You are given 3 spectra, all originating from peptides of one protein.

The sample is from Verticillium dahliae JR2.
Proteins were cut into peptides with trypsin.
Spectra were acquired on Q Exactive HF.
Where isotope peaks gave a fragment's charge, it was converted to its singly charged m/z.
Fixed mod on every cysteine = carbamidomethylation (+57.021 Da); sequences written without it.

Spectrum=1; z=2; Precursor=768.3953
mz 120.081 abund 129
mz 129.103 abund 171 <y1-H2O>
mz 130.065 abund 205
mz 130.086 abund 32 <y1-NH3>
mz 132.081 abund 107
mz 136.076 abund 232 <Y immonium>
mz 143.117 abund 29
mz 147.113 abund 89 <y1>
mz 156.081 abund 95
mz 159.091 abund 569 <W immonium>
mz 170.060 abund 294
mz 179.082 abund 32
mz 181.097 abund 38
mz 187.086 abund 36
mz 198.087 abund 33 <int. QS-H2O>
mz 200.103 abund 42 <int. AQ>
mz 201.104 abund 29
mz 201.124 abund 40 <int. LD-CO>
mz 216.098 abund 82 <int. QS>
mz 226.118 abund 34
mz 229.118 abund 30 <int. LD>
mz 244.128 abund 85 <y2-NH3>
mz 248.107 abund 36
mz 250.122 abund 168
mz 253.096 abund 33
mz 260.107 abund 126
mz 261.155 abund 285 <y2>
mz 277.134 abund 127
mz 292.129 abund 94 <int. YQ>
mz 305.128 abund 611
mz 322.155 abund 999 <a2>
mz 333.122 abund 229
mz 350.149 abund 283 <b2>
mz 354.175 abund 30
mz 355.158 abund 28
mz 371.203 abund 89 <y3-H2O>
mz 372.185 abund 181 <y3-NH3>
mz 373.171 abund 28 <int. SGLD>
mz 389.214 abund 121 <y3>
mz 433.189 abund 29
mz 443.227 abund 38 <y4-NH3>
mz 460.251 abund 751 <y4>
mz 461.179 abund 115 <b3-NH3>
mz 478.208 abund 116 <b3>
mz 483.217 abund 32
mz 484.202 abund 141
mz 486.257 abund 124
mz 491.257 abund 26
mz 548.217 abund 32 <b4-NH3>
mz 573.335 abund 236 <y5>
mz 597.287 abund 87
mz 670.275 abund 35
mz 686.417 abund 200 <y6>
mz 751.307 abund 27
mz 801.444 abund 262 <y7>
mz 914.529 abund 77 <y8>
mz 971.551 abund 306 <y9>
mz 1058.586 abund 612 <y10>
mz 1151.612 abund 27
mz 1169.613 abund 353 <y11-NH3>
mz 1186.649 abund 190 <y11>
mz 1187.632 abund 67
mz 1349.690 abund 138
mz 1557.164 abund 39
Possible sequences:
  WYQSGLDLIAQNK 99%

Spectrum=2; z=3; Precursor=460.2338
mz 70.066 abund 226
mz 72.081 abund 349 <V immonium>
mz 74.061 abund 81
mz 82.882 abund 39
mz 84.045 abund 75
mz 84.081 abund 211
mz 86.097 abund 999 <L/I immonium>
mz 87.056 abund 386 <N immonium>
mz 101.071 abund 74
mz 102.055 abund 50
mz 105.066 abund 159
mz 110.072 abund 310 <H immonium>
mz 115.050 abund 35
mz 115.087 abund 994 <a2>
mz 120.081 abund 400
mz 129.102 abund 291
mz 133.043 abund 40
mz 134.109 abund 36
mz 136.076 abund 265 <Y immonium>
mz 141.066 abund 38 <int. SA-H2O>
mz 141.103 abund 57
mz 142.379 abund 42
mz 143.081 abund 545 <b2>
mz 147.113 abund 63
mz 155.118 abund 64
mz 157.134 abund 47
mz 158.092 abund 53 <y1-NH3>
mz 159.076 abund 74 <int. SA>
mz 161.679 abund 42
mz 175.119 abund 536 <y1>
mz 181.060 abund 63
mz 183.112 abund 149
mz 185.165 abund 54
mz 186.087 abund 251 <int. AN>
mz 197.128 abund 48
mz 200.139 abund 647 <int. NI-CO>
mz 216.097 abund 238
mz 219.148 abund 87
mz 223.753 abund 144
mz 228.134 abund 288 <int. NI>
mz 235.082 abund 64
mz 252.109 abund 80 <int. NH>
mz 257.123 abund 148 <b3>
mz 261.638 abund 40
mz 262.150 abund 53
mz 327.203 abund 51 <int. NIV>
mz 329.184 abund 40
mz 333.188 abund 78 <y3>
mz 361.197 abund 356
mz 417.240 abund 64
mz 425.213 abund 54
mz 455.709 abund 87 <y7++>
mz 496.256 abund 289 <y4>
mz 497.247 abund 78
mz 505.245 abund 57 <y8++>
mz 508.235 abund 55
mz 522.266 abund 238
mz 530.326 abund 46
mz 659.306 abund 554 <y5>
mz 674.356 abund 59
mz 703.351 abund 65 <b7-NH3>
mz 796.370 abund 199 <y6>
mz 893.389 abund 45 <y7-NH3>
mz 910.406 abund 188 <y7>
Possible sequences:
  AANIVNHYYSAR 99%

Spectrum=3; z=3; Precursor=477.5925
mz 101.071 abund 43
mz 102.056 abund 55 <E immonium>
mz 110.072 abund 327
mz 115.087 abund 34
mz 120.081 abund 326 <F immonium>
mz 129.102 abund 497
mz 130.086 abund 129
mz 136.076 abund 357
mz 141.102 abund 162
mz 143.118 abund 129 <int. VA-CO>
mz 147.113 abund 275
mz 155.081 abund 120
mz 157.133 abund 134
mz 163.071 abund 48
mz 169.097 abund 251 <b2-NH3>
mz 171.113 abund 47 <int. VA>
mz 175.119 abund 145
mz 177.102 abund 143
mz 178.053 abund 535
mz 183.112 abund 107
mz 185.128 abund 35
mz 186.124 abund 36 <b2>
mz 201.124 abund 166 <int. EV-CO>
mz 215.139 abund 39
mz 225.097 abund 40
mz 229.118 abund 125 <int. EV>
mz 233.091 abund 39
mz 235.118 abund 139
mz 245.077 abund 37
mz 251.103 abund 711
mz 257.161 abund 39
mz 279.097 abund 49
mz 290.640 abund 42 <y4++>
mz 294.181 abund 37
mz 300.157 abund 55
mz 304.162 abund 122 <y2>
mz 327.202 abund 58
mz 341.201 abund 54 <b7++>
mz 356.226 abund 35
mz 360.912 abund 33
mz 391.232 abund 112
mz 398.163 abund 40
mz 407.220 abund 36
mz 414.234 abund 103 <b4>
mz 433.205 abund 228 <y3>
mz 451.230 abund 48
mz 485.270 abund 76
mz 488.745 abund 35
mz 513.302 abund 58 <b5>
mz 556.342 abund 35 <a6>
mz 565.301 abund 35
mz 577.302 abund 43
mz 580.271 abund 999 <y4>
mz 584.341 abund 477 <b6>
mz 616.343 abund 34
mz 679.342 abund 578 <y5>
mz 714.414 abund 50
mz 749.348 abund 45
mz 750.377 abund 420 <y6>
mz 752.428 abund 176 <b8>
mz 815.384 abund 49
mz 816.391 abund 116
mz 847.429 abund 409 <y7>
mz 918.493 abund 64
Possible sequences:
  GKEVVAPAVFERE 99%

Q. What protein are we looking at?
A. UDP-N-acetylglucosamine diphosphorylase (BJF96_g807, A0A2J8F5S4).

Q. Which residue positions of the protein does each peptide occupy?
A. WYQSGLDLIAQNK (114-126), AANIVNHYYSAR (353-364), GKEVVAPAVFERE (496-508).

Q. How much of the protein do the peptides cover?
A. Covered residues: 38/508 (7%).